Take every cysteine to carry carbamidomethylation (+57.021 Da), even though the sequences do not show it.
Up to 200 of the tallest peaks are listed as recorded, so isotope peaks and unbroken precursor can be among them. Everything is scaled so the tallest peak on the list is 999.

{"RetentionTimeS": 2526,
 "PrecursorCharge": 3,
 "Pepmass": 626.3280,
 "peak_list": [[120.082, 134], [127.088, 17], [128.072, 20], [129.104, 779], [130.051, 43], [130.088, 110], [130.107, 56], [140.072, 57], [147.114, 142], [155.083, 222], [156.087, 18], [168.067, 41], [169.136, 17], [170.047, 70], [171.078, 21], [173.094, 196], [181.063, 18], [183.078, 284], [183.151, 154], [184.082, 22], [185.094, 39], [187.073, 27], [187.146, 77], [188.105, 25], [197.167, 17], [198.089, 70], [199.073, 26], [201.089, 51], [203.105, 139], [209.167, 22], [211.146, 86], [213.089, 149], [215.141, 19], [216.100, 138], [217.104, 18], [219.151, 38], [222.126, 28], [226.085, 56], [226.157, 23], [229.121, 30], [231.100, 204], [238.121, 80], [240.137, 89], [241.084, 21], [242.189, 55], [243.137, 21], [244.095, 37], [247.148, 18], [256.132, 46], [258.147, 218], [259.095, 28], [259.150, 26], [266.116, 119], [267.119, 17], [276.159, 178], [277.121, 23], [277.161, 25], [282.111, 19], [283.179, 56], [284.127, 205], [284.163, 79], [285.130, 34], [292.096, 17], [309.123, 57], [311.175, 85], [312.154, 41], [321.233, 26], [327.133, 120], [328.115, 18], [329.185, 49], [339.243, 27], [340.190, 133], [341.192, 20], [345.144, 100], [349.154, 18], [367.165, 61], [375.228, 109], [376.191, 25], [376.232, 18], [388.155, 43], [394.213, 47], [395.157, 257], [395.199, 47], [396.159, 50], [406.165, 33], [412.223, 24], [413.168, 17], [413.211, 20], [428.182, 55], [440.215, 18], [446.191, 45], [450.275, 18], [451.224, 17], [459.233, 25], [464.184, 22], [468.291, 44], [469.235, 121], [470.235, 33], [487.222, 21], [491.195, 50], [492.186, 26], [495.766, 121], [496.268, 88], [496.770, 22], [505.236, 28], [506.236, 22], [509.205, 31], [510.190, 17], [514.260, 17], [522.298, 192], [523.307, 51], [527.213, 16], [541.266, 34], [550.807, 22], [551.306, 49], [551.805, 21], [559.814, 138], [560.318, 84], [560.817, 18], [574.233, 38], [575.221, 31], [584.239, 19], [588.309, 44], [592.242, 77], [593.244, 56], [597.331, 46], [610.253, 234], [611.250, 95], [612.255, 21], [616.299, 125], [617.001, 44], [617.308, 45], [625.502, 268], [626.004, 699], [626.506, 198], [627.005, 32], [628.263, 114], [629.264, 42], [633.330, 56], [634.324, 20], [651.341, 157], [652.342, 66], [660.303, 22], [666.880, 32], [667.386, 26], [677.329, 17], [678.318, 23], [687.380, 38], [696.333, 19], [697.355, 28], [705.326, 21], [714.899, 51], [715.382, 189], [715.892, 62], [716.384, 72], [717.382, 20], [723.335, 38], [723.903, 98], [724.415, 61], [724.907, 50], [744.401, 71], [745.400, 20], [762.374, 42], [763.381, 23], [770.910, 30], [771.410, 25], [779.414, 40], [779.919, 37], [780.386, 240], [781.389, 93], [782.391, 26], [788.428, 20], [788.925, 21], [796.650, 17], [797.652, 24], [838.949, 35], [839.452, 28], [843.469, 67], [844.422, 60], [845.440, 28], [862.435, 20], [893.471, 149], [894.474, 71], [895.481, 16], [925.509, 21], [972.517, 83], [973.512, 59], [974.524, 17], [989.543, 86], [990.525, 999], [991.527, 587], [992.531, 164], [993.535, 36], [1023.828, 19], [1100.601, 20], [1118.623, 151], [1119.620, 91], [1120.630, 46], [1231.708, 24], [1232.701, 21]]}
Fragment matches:
147.114 → y1 +K
276.159 → y2 +E
375.228 → y3 +V
522.298 → y4 +F
651.341 → y5 +Q[+0.9840]
780.386 → y6 +E
893.471 → y7 +L
990.525 → y8 +P
495.766 → y8++
1118.623 → y9 +K
559.814 → y9++
1231.708 → y10 +I
666.880 → y11++ +T
723.903 → y12++ +N
788.428 → y13++ +E
838.949 → y14++ +T
201.089 → b2 +EA
129.104 → y1-H2O
130.088 → y1-NH3
258.147 → y2-H2O
633.330 → y5-H2O
762.374 → y6-H2O
972.517 → y8-H2O
1100.601 → y9-H2O
550.807 → y9-H2O++
551.306 → y9-NH3++
714.899 → y12-H2O++
779.414 → y13-H2O++
183.078 → b2-H2O
284.127 → b3-H2O
413.168 → b4-H2O
527.213 → b5-H2O
628.263 → b6-H2O
173.094 → a2
183.151 → PL-CO internal
187.146 → TI-CO internal
188.105 → NT-CO internal
198.089 → NT-H2O internal
203.105 → TE-CO internal
211.146 → PL internal
213.089 → TE-H2O internal
215.141 → TI internal
216.100 → NT internal
219.151 → FV-CO internal
226.085 → EN-H2O internal
226.157 → KP internal
229.121 → VE internal
231.100 → TE internal
241.084 → EQ[+0.9840]-H2O internal
242.189 → IK internal
243.137 → LE internal
244.095 → EN internal
247.148 → FV internal
259.095 → EQ[+0.9840] internal
277.121 → Q[+0.9840]F internal
311.175 → NTI-H2O internal
327.133 → TEN-H2O internal
329.185 → NTI internal
339.243 → IKP internal
340.190 → PLE internal
345.144 → TEN internal
376.191 → Q[+0.9840]FV internal
388.155 → EQ[+0.9840]F-H2O internal
406.165 → EQ[+0.9840]F internal
446.191 → TENT internal
469.235 → PLEQ[+0.9840] internal
505.236 → EQ[+0.9840]FV internal
120.082 → immonium F
130.107 → y1-H2O isotope
184.082 → b2-H2O isotope
217.104 → NT internal isotope
259.150 → y2-H2O isotope
277.161 → y2 isotope
285.130 → b3-H2O isotope
341.192 → PLE internal isotope
376.232 → y3 isotope
470.235 → PLEQ[+0.9840] internal isotope
496.268 → y8++ isotope
496.770 → y8++ 2nd isotope
551.805 → y9-NH3++ isotope
560.318 → y9++ isotope
560.817 → y9++ 2nd isotope
629.264 → b6-H2O isotope
652.342 → y5 isotope
667.386 → y11++ isotope
763.381 → y6-H2O isotope
779.919 → y13-H2O++ isotope
781.389 → y6 isotope
782.391 → y6 2nd isotope
788.925 → y13++ isotope
839.452 → y14++ isotope
894.474 → y7 isotope
895.481 → y7 2nd isotope
973.512 → y8-H2O isotope
974.524 → y8-H2O 2nd isotope
991.527 → y8 isotope
992.531 → y8 2nd isotope
993.535 → y8 3rd isotope
1119.620 → y9 isotope
1120.630 → y9 2nd isotope
1232.701 → y10 isotope
Proposed sequence: EATENTIKPLEQ[+0.9840]FVEK
Match probability: 99%
Competing matches: none
Molecular formula: C83H133N19O30; Bonds covered: 14 of 15; Protein match: T-box transcription factor TBX20 (TBX20, Q9UMR3); Protein positions: 33-48; Protein's organism: Homo sapiens; Precursor neutral mass: 1875.962 Da; Order taken from the database: E1-A2

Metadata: Sample organism: Homo sapiens. Digestion: trypsin. Method used for fragmentation: HCD.